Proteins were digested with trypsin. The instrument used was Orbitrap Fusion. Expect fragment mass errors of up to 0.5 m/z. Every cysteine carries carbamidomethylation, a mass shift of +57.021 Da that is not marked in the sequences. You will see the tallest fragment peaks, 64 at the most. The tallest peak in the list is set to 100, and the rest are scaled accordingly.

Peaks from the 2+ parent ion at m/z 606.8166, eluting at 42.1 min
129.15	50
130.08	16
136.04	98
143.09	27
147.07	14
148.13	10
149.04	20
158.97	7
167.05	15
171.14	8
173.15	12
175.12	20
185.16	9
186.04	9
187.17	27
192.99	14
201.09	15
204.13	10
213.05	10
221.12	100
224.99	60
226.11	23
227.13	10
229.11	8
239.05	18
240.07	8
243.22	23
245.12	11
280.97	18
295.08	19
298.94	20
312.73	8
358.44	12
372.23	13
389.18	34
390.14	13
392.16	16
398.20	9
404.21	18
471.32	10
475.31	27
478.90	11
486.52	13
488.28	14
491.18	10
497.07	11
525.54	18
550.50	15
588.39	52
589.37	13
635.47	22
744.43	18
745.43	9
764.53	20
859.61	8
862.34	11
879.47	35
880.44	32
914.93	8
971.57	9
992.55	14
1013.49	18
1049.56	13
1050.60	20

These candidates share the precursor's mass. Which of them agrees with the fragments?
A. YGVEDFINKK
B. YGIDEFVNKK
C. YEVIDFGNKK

Answer B: YGIDEFVNKK. b and y ions matched in the spectrum: 8 for A, 11 for B and 5 for C.

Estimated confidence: 99%
Ion assignments:
129.15  y1-H2O
147.07  y1
192.99  a2
221.12  b2
372.23  y3-NH3
389.18  y3
390.14  y3 isotope
471.32  y4-NH3
488.28  y4
497.07  y8 2+
635.47  y5
764.53  y6
879.47  y7
992.55  y8
1049.56  y9